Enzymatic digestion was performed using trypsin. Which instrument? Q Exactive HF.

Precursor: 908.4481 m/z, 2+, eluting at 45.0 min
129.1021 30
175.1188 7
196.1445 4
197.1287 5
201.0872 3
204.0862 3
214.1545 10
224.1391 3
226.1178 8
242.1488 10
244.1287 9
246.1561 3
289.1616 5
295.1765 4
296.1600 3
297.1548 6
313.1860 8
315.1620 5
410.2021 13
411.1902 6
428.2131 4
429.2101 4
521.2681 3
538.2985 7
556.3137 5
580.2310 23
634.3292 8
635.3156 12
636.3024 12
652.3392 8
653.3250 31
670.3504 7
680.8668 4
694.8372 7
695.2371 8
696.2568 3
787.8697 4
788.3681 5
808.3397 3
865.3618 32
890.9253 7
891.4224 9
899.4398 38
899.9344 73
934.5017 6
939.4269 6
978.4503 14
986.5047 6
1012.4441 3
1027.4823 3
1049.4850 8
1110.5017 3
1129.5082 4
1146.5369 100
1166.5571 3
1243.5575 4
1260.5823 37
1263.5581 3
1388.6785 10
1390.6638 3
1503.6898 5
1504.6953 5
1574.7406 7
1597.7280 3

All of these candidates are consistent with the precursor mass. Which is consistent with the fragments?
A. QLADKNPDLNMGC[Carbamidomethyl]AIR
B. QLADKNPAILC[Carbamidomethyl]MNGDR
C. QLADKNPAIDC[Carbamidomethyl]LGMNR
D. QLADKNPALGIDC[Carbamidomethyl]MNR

Option D. b and y ion matches: 14 for A, 16 for B, 17 for C and 19 for D.

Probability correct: 99%
Fragment ions: 175.12 [y1] | 214.15 [a2] | 224.14 [b2-H2O] | 242.15 [b2] | 244.13 [int(DK)] | 289.16 [y2] | 295.18 [b3-H2O] | 296.16 [b3-NH3] | 313.19 [b3] | 410.20 [b4-H2O] | 411.19 [b4-NH3] | 428.21 [b4] | 429.21 [int(ADKN)] | 538.30 [b5-H2O] | 556.31 [b5] | 580.23 [y4] | 652.34 [b6-H2O] | 653.33 [b6-NH3] | 670.35 [b6] | 694.84 [y12^2+] | 787.87 [y14^2+] | 788.37 [y14^2+ isotope] | 808.34 [y6] | 865.36 [y7] | 899.44 [p-H2O^2+] | 899.93 [p-NH3^2+] | 934.50 [b9-NH3] | 978.45 [y8] | 1049.49 [y9] | 1129.51 [y10-NH3] | 1146.54 [y10] | 1243.56 [y11-NH3] | 1260.58 [y11] | 1388.68 [y12] | 1503.69 [y13] | 1504.70 [y13 isotope] | 1574.74 [y14]